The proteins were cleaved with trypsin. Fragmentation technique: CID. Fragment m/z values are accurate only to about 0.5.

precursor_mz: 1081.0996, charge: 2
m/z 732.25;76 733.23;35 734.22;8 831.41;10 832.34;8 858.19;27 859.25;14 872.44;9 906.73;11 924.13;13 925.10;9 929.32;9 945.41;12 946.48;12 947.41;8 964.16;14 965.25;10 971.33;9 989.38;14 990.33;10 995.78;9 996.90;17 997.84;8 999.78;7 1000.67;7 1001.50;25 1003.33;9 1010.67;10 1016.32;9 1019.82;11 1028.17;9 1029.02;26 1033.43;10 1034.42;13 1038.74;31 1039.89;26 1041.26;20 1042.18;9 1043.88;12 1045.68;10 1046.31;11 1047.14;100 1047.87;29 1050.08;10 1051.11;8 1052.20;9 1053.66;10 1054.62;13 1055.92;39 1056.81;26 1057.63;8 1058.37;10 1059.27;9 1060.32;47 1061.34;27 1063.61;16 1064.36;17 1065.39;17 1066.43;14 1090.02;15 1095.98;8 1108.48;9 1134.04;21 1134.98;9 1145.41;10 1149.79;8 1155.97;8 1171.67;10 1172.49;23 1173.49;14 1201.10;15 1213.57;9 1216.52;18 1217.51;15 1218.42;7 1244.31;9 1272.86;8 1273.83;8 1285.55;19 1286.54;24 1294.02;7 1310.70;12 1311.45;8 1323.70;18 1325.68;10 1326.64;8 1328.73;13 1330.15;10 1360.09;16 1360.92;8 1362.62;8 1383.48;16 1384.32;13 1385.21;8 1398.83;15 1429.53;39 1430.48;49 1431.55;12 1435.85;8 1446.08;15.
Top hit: [Carbamidomethyl]-VYQIDTVINLNVPFEVIK, probability 40%
Measured neutral mass: 2160.185 Da
Ions assigned: y6+ = 732.25, b12+ = 1429.53, y6+ isotope = 733.23, b7-H2O+ = 858.19, y10+ = 1172.49, y11+ = 1285.55, b10+ = 1216.52, b10+ isotope = 1217.51, y10+ isotope = 1173.49, b8+ = 989.38, y8+ = 945.41, y7+ = 831.41, b8+ isotope = 990.33, b8-H2O+ = 971.33